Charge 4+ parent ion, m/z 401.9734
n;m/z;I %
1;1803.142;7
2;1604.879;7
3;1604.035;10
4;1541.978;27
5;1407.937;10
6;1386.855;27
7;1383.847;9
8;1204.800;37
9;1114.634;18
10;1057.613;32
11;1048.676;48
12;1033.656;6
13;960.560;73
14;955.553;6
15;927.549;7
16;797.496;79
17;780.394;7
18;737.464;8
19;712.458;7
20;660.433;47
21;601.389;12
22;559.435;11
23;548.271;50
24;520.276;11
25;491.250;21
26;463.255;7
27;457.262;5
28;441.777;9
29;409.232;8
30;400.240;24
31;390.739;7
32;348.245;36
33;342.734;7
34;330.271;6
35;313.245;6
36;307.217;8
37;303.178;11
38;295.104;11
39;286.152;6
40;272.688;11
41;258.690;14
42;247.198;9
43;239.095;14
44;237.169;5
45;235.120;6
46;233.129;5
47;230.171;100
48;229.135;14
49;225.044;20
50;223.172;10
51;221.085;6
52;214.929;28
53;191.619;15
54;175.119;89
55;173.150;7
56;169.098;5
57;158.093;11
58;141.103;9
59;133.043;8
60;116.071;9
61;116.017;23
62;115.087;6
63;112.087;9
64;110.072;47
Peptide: [+229.1629]-TC[+57.0215]GPYHK[+229.1629]QR [99%]
Formula: C64[13C]8H115N19[15N]2O18S | Monoisotopic mass: 1603.8659 Da | Precursor mass error: -0.9 ppm | Explained intensity: 53% | Backbone bonds with an ion: 7 of 8 | Source protein: Large ribosomal subunit protein mL38 (MRPL38, Q96DV4) | Protein's organism: Homo sapiens | Order taken from the database: T1-C2
Peak identities:
immonium H	110.072
immonium R-17	112.087
immonium C(cam)	133.043
y1-17	158.093
y1	175.119
intact tag	230.171
y2-17	286.152
y2	303.178
y4-17^2	390.739
a2	463.255
b2	491.250
a3	520.276
b3	548.271
y3	660.433
y4	797.496
y5	960.560
y6	1057.613
y7	1114.634
precursor	1604.879

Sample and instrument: Species: Homo sapiens. Digested with trypsin. Source instrument: Q Exactive HF-X. Where isotope peaks gave a fragment's charge, it was converted to its singly charged m/z.